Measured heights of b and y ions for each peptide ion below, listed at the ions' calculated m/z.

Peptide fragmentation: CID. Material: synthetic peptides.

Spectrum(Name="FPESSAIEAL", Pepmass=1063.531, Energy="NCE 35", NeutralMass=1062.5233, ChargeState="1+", peak_mz=[374.17,445.27,461.20,548.24,603.33,619.27,690.37,732.36,819.41,861.40,916.46,932.44], y=[6,2,7,6,2,35,6,55,15,92,6,100], ann=["b3","y4","b4","b5","y6","b6","y7","b7","y8","b8","y9","b9"])

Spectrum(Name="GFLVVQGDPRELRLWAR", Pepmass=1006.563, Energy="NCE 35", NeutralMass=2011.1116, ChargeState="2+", peak_mz=[318.18,417.25,516.32,545.32,598.85,644.38,701.42,748.91,798.44,814.50,816.43,883.99,919.51,943.55,1069.58,1196.70,1198.62,1838.01], y=[2,5,6,3,100,3,2,2,3,6,17,2,7,3,4,45,7,1], ann=["b3","b4","b5","y4","y9(2+)","b6","y5","y12(2+)","y13(2+)","y6","b8","b15(2+)","b16(2+)","y7","b10","y9","b11","b16"])

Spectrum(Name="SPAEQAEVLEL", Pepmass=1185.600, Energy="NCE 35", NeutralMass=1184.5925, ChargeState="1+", peak_mz=[385.17,513.23,584.27,713.31,801.44,812.38,925.46,930.48,1054.51], y=[1,5,5,14,1,50,61,1,100], ann=["b4","b5","b6","b7","y7","b8","b9","y8","b10"])

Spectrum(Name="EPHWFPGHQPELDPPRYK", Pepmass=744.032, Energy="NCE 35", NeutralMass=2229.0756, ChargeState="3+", peak_mz=[227.10,282.17,330.70,364.16,444.75,494.72,550.24,557.80,558.75,563.33,607.28,621.83,660.38,671.80,690.36,697.31,718.87,728.34,767.39,775.41,785.86,834.38,840.93,888.49,933.97,960.96,988.44,1002.50,1042.49,1114.59,1116.50,1342.60], y=[1,1,23,3,3,3,19,10,9,4,3,1,100,4,9,7,3,9,14,3,38,1,17,6,9,3,3,4,3,12,6,4], ann=["b2","y4(2+)","y5(2+)","b3","y7(2+)","b8(2+)","b4","y9(2+)","b9(2+)","y4","b10(2+)","y10(2+)","y5","b11(2+)","y11(2+)","b5","y12(2+)","b12(2+)","y13(2+)","y6","b13(2+)","b14(2+)","y14(2+)","y7","y15(2+)","b16(2+)","b8","y16(2+)","b17(2+)","y9","b9","b11"])

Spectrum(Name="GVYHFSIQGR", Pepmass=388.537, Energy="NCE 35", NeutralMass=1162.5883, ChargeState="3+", peak_mz=[157.10,180.60,232.14,237.15,346.16,360.20,402.71,457.22,466.73,473.28,495.25,504.26,691.32,707.38], y=[8,1,6,1,3,24,6,1,4,3,2,100,3,1], ann=["b2","y3(2+)","y2","y4(2+)","b6(2+)","y3","b7(2+)","b4","b8(2+)","y4","b9(2+)","y8(2+)","b6","y6"])

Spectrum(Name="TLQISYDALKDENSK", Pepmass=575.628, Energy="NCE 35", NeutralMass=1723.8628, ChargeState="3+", peak_mz=[215.14,343.20,452.74,456.28,592.26,635.30,691.84,755.87], y=[6,3,1,2,3,10,22,100], ann=["b2","b3","y8(2+)","b4","y5","y11(2+)","y12(2+)","y13(2+)"])

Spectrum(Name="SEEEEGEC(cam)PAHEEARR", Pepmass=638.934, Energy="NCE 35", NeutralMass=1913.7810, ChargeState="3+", peak_mz=[217.08,346.12,475.17,483.25,563.26,604.21,628.23,656.30,720.82,785.34,790.27,849.86,914.38], y=[8,4,4,6,10,11,7,58,43,45,2,100,1], ann=["b2","b3","b4","y8(2+)","y9(2+)","b5","b11(2+)","y11(2+)","y12(2+)","y13(2+)","b7","y14(2+)","y15(2+)"])

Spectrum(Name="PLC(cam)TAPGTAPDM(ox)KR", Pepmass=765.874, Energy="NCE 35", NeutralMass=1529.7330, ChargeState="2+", peak_mz=[371.17,450.25,472.22,494.75,530.27,543.26,640.31,660.81,662.33,717.35,733.37,798.38,834.41,869.42,891.44,988.49,1059.53,1081.50,1160.57,1320.60,1356.63], y=[8,6,4,2,1,17,2,19,12,5,67,1,3,5,3,100,11,5,9,2,3], ann=["b3","y3","b4","y9(2+)","y10(2+)","b5","b6","y12(2+)","y5","y13(2+)","y6","b8","y7","b9","y8","y9","y10","b11","y11","y12","b13"])

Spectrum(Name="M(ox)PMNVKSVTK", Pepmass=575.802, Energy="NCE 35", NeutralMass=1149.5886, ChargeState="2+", peak_mz=[245.10,248.16,347.23,376.14,402.69,434.26,452.22,453.76,490.18,502.75,562.36,589.25,661.42,717.34,775.47,804.37,903.44,906.51,1003.56,1004.49], y=[23,23,8,15,15,69,8,100,23,77,38,23,23,15,85,23,31,38,31,46], ann=["b2","y2","y3","b3","b7(2+)","y4","b8(2+)","y8(2+)","b4","b9(2+)","y5","b5","y6","b6","y7","b7","b8","y8","y9","b9"])

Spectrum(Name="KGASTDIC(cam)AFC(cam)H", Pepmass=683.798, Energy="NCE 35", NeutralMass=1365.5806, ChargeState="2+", peak_mz=[257.16,280.64,316.11,344.19,445.24,452.71,463.18,512.20,526.25,534.21,555.72,560.27,591.24,606.26,619.75,673.35,694.24,807.33,833.38,904.42,922.35,1023.40,1051.49,1110.43,1181.47,1211.52,1238.49], y=[3,7,29,2,4,3,23,2,2,22,2,39,1,4,4,22,27,56,20,37,19,18,76,15,10,100,41], ann=["b3","b6(2+)","y2","b4","b5","b9(2+)","y3","y8(2+)","b10(2+)","y4","y9(2+)","b6","y10(2+)","b11(2+)","y11(2+)","b7","y5","y6","b8","b9","y7","y8","b10","y9","y10","b11","y11"])

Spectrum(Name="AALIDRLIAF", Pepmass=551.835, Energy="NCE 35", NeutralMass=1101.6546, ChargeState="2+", peak_mz=[166.09,237.12,256.17,350.21,369.25,377.23,424.26,433.78,463.29,469.30,480.80,484.28,516.32,619.39,640.38,734.42,753.46,847.50,866.55,937.58,960.59], y=[10,40,3,4,4,2,1,11,3,39,13,3,7,2,3,13,14,8,100,29,2], ann=["y1","y2","b3","y3","b4","b7(2+)","y7(2+)","b8(2+)","y4","b9(2+)","y8(2+)","b5","y9(2+)","y5","b6","y6","b7","y7","b8","b9","y8"])

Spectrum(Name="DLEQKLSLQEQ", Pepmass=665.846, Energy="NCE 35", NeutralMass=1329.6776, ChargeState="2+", peak_mz=[229.12,276.12,358.16,404.18,423.24,464.26,486.22,487.27,517.26,528.29,551.79,592.81,604.29,608.33,614.31,717.38,727.40,814.43,845.47,927.51,973.53,1055.57,1102.57,1184.62], y=[11,23,19,42,1,3,24,8,45,8,42,65,66,12,42,37,95,79,28,98,30,100,10,49], ann=["b2","y2","b3","y3","y7(2+)","b8(2+)","b4","y8(2+)","y4","b9(2+)","y9(2+)","b10(2+)","y5","y10(2+)","b5","y6","b6","b7","y7","b8","y8","b9","y9","b10"])

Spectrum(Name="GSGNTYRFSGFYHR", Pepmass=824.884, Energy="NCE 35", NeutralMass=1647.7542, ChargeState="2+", peak_mz=[312.18,417.17,457.22,475.24,514.23,535.27,580.24,587.77,616.80,622.31,667.33,669.30,679.33,724.35,736.34,737.83,752.86,766.36,796.37,883.41,913.43,970.44,1027.46,1069.53,1174.53,1337.59,1447.69,1474.65], y=[6,3,4,10,3,6,4,4,14,8,11,3,30,22,22,24,10,39,11,6,58,8,9,1,24,48,9,100], ann=["y2","b5","y7(2+)","y3","b10(2+)","y8(2+)","b6","b11(2+)","y9(2+)","y4","y10(2+)","b12(2+)","y5","y11(2+)","b7","b13(2+)","y12(2+)","y6","y13(2+)","b8","y7","b9","b10","y8","b11","b12","y11","b13"])

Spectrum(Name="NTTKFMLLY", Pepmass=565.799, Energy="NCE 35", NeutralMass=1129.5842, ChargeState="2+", peak_mz=[182.08,216.10,295.17,317.15,408.25,418.72,445.24,458.25,475.26,508.78,539.29,592.31,686.36,723.35,814.45,836.43,915.50,949.52], y=[38,15,28,3,13,10,8,3,77,5,5,3,5,13,10,62,33,100], ann=["y1","b2","y2","b3","y3","b7(2+)","b4","y7(2+)","b8(2+)","y8(2+)","y4","b5","y5","b6","y6","b7","y7","b8"])